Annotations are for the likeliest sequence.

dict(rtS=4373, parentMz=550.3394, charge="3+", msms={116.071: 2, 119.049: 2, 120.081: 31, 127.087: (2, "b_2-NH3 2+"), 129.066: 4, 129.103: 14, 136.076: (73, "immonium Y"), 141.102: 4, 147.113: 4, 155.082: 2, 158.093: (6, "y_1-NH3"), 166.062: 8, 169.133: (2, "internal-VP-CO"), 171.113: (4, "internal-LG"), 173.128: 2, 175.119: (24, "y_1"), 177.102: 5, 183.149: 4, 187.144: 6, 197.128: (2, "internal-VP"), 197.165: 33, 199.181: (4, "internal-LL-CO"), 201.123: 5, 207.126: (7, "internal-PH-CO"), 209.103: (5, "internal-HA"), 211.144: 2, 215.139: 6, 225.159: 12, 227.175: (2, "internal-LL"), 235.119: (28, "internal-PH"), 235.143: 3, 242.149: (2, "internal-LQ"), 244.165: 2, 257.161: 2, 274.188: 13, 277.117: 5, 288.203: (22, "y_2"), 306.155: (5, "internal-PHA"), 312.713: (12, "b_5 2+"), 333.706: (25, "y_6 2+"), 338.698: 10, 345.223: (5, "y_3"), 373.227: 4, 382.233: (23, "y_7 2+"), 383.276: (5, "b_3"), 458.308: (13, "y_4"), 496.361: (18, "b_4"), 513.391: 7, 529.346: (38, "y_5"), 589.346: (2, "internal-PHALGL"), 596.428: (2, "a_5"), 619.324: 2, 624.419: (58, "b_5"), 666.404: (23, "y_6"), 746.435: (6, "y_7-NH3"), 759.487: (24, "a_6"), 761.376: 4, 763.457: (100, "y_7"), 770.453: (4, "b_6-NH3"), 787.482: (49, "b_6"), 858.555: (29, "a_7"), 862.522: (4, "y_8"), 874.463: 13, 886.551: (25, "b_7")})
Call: RLLLQYVPHALGLR
Posterior probability: 99%
Other possibilities: none close
Elemental formula: C77H129N23O17
Mass error: +1.6 ppm
Matched intensity: 76%
Bond coverage: 11 of 13
Protein match: Glycosyltransferase subfamily 4-like N-terminal domain-containing protein (MXAN_1033, Q1DDH9)
Residues: 87-100
Neutral mass: 1647.996 Da
Order not fixed by the main ion series: R1-L3

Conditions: Species of origin: Myxococcus xanthus DK 1622. Sample details: strain: DK1622 derivative. Peptides were generated by digestion with trypsin. These spectra were measured on Q Exactive.